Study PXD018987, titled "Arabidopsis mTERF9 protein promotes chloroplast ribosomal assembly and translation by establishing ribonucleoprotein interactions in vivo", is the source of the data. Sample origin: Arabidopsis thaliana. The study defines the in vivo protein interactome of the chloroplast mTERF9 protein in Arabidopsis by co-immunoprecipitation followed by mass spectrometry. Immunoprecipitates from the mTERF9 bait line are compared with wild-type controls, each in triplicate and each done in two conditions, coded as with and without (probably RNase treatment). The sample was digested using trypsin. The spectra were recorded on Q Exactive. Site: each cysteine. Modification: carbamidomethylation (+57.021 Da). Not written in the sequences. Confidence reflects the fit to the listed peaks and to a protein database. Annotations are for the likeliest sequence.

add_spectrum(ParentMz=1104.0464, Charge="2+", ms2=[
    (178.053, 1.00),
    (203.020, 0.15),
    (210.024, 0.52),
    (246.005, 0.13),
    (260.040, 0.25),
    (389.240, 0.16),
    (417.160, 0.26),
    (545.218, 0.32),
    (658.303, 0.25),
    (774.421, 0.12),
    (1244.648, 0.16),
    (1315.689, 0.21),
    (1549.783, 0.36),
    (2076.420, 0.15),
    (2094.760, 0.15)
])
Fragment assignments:
m/z 389.240: y3
m/z 1244.648: y10
m/z 1315.689: y11
m/z 1549.783: y13
m/z 417.160: b4
m/z 545.218: b5
m/z 658.303: b6
Possible sequences:
#1 DTAEQIYAANENLQEKLEK (90%)
Precursor mass error: +1.3 ppm | Explained intensity: 41% | Bond coverage: 6 of 18